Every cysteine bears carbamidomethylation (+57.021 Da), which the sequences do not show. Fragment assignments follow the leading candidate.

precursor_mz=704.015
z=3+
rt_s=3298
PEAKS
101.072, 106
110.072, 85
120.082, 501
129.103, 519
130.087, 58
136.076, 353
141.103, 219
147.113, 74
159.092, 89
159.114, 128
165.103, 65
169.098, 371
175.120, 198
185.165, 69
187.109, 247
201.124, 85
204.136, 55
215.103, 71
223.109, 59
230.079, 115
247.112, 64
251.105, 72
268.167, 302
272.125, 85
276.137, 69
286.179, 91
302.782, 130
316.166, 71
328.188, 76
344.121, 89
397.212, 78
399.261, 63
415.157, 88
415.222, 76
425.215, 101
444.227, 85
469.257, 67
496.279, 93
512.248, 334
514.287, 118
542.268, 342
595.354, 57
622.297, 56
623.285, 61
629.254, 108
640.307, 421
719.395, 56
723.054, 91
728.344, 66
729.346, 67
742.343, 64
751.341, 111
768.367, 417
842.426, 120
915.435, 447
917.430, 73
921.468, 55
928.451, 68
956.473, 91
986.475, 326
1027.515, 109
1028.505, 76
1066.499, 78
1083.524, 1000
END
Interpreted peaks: 101.072 Imm-Q, 120.082 Imm-F, 136.076 Imm-Y, 159.114 a2, 169.098 b2-H2O, 175.120 y1, 187.109 b2, 215.103 internal DV, 223.109 internal SY-CO, 230.079 internal ND, 251.105 internal SY, 268.167 b3-H2O, 276.137 internal FQ, 286.179 b3, 316.166 internal PAF, 328.188 internal VLD, 344.121 internal NDN, 399.261 b4, 415.157 internal NDNA, 415.222 internal SVLD, 425.215 y3, 444.227 internal PAFQ, 496.279 b5-H2O, 512.248 y4, 514.287 b5, 542.268 y9(2+), 595.354 b6-H2O, 622.297 y5-H2O, 623.285 y5-NH3, 640.307 y5, 751.341 y6-NH3, 768.367 y6, 842.426 b8, 915.435 y7, 956.473 b9, 986.475 y8, 1027.515 b10, 1066.499 y9-NH3, 1083.524 y9
ID: VSVLDVNDNAPAFQQSSYR [almost certain, 99%]
Mods: none; Monoisotopic mass: 2109.0127 Da; Intensity explained: 75%; Bonds covered: 14 of 18; Order not shown by the fragments: V1-S2, V6-D8, S17-Y18

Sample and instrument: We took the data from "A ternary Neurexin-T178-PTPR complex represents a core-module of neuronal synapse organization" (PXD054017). The study covers Mus musculus and Rattus norvegicus. Digestion was done with trypsin. MS/MS fragmentation: HCD.